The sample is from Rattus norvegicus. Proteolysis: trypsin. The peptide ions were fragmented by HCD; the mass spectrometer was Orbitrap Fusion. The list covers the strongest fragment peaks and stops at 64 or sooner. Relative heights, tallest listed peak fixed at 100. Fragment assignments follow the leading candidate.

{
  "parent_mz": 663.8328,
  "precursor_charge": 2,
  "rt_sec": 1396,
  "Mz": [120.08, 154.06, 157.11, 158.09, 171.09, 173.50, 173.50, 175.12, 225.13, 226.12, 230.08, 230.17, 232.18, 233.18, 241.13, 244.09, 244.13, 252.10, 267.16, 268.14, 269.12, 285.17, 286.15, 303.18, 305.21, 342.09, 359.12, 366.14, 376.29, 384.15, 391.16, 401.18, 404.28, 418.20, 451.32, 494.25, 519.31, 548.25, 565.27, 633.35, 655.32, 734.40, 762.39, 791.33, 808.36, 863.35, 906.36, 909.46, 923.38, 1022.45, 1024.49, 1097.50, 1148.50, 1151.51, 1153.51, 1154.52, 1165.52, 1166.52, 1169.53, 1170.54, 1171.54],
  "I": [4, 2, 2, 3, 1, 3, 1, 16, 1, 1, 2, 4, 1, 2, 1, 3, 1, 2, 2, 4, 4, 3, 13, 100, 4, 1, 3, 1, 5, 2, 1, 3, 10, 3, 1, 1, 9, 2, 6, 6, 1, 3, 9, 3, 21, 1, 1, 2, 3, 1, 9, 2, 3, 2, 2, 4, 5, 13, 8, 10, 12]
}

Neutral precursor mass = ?
Multiplying (m/z − 1.00728) by 2 gives a neutral mass of 1325.651 Da.

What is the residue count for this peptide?
8 amino acid residues.

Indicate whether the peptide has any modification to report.
Yes - a TMTpro tag on the N-terminus.

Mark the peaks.
imm. F 120.08, y1-H2O 157.11, y1-NH3 158.09, y1 175.12, internal-DN 230.08, internal-NE 244.09, y2-H2O 285.17, y2-NH3 286.15, y2 303.18, tag ion 305.21, internal-DNE 359.12, a1 376.29, internal-NEF 391.16, y3-NH3 401.18, b1 404.28, y3 418.20, b2 519.31, y4-NH3 548.25, y4 565.27, b3 633.35, precursor-NH3++ 655.32, a4 734.40, b4 762.39, y6-NH3 791.33, y6 808.36, y7-NH3 906.36, b5 909.46, y7 923.38, b6 1024.49

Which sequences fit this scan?
(tmtpro)-VDNEFDQR
Assignment confidence: 0.99

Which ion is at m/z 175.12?
The peak at m/z 175.12 comes from y1, that is, the last residue (R), charge 1+.

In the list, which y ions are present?
y1, y2, y3, y4, y6 and y7.

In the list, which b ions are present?
b1, b2, b3, b4, b5 and b6.

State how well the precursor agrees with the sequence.
Expected m/z 663.8341; deviation -1.9 ppm.